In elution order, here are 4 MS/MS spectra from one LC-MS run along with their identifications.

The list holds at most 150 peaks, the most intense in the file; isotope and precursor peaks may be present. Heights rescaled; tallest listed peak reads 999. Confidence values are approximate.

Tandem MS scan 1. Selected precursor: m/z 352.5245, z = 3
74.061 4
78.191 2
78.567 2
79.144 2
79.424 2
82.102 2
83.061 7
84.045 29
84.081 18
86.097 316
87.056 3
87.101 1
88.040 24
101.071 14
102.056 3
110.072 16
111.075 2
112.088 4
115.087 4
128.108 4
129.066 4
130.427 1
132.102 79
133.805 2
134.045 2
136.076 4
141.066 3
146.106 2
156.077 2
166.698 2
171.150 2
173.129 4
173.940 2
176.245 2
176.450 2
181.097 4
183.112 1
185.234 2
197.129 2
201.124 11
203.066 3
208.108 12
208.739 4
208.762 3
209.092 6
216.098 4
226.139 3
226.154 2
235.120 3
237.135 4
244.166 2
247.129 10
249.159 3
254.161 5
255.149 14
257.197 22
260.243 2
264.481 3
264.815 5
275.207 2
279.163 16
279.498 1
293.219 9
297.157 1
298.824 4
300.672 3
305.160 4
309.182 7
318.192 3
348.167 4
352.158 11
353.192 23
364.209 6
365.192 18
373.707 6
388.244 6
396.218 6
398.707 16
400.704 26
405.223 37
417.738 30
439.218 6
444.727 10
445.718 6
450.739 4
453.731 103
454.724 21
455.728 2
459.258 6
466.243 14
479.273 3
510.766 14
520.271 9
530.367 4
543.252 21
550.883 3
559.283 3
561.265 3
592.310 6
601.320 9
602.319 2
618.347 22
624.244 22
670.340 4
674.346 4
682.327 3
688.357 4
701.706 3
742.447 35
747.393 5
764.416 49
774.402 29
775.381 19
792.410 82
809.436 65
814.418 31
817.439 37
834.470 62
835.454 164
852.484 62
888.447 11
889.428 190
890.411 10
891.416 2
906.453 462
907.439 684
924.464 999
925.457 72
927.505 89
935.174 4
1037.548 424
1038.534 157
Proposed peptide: QPRPRSSDL
Est. probability: 90%
PTMs: none
Matched intensity: 62%
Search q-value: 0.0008
Organism: Homo sapiens
Order taken from the database: P2-R3
Identified fragments: 132.102 (y(1) +L), 247.129 (y(2) +D), 674.346 (y(6)), 927.505 (y(8) +PR), 479.273 (b(4)), 318.192 (b(5)^2+ +R), 809.436 (b(7) +SS), 405.223 (b(7)^2+), 924.464 (b(8) +D), 559.283 (y(5)-18), 208.108 (b(2)-18), 209.092 (b(2)-17), 364.209 (b(3)-18), 365.192 (b(3)-17), 618.347 (b(5)-17), 309.182 (b(5)-18^2+), 792.410 (b(7)-17), 396.218 (b(7)-18^2+), 906.453 (b(8)-18), 907.439 (b(8)-17), 453.731 (b(8)-18^2+), 101.071 (a(1)), 203.066 (int. SD), 254.161 (int. PR), 543.252 (int. PRSSD), 84.045 (imm(Q-17)), 86.097 (imm(L/I)), 88.040 (imm(D)), 112.088 (imm(R-17)), 87.101 (imm(L/I) isotope)

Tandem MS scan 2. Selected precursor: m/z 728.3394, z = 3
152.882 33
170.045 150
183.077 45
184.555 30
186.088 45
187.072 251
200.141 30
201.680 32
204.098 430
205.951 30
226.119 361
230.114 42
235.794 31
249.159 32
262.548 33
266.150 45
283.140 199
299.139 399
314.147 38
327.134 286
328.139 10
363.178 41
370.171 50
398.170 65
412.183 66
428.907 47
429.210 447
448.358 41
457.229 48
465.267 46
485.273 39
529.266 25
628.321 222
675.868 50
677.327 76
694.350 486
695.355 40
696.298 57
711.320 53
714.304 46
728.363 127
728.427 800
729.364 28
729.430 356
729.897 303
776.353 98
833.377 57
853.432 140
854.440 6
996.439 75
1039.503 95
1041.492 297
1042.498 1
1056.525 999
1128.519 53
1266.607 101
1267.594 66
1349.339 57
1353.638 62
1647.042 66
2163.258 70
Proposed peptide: YYAQTSPQGMPQHPPAPQGQ
Est. probability: 90%
PTMs: none
Matched intensity: 59%
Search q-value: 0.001
Organism: Homo sapiens
Order taken from the database: Q4-S6, P7-G9, P11-H13, P14-A16, P17-Q18, G19-Q20
Identified fragments: 204.098 (y(2) +GQ), 429.210 (y(4) +PQ), 694.350 (y(7) +PPA), 1056.525 (y(10) +PQH), 327.134 (b(2) +YY), 398.170 (b(3) +A), 714.304 (b(6) +QTS), 996.439 (b(9) +PQG), 186.088 (y(2)-18), 187.072 (y(2)-17), 314.147 (y(3)-18), 412.183 (y(4)-17), 677.327 (y(7)-17), 1039.503 (y(10)-17), 696.298 (b(6)-18), 833.377 (b(15)-18^2+), 299.139 (a(2)), 370.171 (a(3)), 226.119 (int. PQ), 230.114 (int. QT), 266.150 (int. PPA), 283.140 (int. PQG), 363.178 (int. PQH), 628.321 (int. PQHPPA), 328.139 (b(2) isotope), 695.355 (y(7) isotope)

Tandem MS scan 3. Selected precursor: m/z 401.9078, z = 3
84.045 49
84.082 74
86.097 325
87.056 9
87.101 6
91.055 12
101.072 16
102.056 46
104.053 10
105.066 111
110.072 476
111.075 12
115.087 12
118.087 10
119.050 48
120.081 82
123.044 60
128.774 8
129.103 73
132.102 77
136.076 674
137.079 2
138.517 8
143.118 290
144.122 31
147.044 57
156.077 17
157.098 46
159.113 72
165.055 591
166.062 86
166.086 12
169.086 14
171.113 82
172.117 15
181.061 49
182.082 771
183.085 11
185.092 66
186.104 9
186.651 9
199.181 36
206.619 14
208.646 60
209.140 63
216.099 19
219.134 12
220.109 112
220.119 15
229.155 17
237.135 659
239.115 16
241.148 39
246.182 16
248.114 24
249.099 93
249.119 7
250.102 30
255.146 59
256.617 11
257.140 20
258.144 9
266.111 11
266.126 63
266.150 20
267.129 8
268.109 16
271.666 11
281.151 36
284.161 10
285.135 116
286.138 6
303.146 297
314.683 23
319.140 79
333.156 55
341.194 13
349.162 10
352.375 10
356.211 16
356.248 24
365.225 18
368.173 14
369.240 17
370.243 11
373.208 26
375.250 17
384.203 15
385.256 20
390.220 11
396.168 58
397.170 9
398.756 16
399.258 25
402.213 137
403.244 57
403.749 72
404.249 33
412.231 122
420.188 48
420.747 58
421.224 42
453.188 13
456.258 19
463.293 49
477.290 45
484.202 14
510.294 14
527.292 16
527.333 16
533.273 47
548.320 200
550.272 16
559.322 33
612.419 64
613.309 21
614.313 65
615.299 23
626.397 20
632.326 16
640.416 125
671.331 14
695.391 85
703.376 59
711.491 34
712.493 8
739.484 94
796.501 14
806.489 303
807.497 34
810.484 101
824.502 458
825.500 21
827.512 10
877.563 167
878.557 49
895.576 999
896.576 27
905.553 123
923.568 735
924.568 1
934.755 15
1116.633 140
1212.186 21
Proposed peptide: KLREIPSVVY
Est. probability: 99%
PTMs: none
Matched intensity: 43%
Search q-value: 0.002
Organism: Homo sapiens
Order taken from the database: K1-E4
Identified fragments: 182.082 (y(1) +Y), 281.151 (y(2) +V), 527.333 (b(4)), 640.416 (b(5) +I), 369.240 (b(6)^2+ +P), 824.502 (b(7) +S), 923.568 (b(8) +V), 806.489 (b(7)-18), 403.749 (b(7)-18^2+), 905.553 (b(8)-18), 612.419 (a(5)), 895.576 (a(8)), 266.150 (int. PSV-18), 284.161 (int. PSV), 84.045 (imm(E-18)), 84.082 (imm(K-17)), 86.097 (imm(L/I)), 102.056 (imm(E)), 136.076 (imm(Y)), 87.101 (imm(L/I) isotope), 137.079 (imm(Y) isotope), 183.085 (y(1) isotope), 404.249 (b(7)-18^2+ isotope), 807.497 (b(7)-18 isotope), 825.500 (b(7) isotope), 896.576 (a(8) isotope), 924.568 (b(8) isotope)

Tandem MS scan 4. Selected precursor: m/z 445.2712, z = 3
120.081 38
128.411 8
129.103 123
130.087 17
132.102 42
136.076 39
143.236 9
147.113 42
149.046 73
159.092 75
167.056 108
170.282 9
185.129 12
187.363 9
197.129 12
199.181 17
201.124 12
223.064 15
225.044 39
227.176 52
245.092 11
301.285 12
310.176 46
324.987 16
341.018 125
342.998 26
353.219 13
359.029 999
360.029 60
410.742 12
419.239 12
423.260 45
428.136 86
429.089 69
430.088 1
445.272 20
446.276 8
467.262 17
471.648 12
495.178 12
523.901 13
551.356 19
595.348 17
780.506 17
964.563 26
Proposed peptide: KQINLWKIYK
Est. probability: 90%
PTMs: none
Matched intensity: 21%
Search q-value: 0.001
Organism: Homo sapiens
Order taken from the database: K1-I3, N4-W6
Identified fragments: 147.113 (y(1) +K), 310.176 (y(2) +Y), 423.260 (y(3) +I), 551.356 (y(4) +K), 964.563 (y(7) +NLW), 129.103 (y(1)-18), 130.087 (y(1)-17), 120.081 (b(2)-18^2+), 353.219 (b(3)-17), 467.262 (b(4)-17), 445.272 (p^3+), 136.076 (imm(Y)), 159.092 (imm(W))

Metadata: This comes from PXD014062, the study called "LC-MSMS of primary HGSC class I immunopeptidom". Sample organism: Homo sapiens. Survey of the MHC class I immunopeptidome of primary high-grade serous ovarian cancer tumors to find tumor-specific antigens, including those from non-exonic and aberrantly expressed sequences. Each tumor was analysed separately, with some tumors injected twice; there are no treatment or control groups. Conditions of this sample: material: ovarian tumor tissue; clinical group: high-grade serous ovarian carcinoma; extract: MHC class I immunoprecipitated peptides (W6/32). These peptides were analyzed without prior protease digestion. Spectra were acquired on Q Exactive HF.